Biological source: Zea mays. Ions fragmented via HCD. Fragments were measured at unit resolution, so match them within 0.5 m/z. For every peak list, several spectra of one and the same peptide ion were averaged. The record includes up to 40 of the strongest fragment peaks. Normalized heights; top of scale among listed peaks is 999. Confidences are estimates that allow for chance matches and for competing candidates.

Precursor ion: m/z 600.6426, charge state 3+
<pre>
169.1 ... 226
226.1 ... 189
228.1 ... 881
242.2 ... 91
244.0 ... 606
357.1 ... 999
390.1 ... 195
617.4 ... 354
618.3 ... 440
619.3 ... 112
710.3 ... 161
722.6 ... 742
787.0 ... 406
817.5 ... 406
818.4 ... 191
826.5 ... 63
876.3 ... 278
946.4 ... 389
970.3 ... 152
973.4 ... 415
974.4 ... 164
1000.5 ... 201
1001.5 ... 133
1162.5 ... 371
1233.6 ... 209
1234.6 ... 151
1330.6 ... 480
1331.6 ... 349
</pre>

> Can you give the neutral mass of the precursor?
The calculation (m/z − 1.00728) × 3 returns 1798.906 Da.

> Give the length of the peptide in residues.
16 residues.

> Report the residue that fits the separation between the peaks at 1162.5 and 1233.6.
Observed difference: 71.1. Matching residue: alanine (A). Residue mass: 71.0.

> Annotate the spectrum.
y3 +SQR: 390.1
y5 +EV: 618.3
y7 +KA: 817.5
y8 +E: 946.4
y10 +SE: 1162.5
y11 +A: 1233.6
y11²⁺: 617.4
y12 +P: 1330.6
y13²⁺ +L: 722.6
y14²⁺ +E: 787.0
b2 +IN: 228.1
b3 +E: 357.1
a8: 826.5
y5 iso1: 619.3
y7 iso1: 818.4
y11 iso1: 1234.6
y12 iso1: 1331.6

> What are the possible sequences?
1. INELPASEEKAEVSQR	99%

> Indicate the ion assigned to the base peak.
m/z 357.1: b3, the first 3 residues (INE), charge 1+.

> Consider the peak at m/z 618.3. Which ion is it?
Ion: y5. m/z: 618.3. Corresponds to the last 5 residues (EVSQR), charge 1+.